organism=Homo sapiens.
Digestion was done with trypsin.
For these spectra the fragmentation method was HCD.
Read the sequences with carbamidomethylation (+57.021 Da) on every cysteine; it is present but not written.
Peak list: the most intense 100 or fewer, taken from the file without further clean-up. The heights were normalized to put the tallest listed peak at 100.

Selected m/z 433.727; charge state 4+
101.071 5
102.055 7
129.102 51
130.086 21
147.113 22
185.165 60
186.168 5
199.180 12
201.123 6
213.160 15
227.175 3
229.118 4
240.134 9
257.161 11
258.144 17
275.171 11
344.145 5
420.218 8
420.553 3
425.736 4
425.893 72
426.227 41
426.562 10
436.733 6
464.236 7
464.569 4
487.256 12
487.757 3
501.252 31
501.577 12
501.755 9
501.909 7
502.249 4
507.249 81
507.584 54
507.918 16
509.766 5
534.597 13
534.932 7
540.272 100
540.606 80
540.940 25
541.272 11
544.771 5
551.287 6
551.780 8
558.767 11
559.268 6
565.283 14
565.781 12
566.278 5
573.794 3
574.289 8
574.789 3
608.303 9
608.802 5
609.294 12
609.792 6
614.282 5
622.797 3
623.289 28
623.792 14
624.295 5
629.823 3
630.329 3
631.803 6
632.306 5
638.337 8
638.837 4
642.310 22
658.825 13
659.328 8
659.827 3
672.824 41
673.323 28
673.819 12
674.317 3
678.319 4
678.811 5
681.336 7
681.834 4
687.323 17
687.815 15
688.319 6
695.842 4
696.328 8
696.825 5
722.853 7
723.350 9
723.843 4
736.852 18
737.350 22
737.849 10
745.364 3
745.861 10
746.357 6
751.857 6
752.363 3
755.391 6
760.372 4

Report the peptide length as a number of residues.
14 residues.

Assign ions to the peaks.
147.11 → y(1) +K
275.17 → y(2) +Q
638.34 → y(10)++
425.89 → y(10)+++
464.24 → y(11)+++ +D
760.37 → y(12)++ +E
507.25 → y(12)+++
540.27 → y(13)+++ +V
213.16 → b(2) +LV
129.10 → y(1)-H2O
130.09 → y(1)-NH3
257.16 → y(2)-H2O
258.14 → y(2)-NH3
629.82 → y(10)-NH3++
751.86 → y(12)-NH3++
185.17 → a(2)
201.12 → internal VE-CO
229.12 → internal VE
344.15 → internal VED
101.07 → immonium Q
102.06 → immonium E
186.17 → a(2) isotope
426.23 → y(10)+++ isotope
426.56 → y(10)+++ 2nd isotope
464.57 → y(11)+++ isotope
507.58 → y(12)+++ isotope
507.92 → y(12)+++ 2nd isotope
540.61 → y(13)+++ isotope
540.94 → y(13)+++ 2nd isotope
541.27 → y(13)+++ 3rd isotope
630.33 → y(10)-NH3++ isotope
638.84 → y(10)++ isotope
752.36 → y(12)-NH3++ isotope

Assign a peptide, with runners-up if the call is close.
1. LVEDLRTRESEEQK	0.99

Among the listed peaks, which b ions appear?
b2.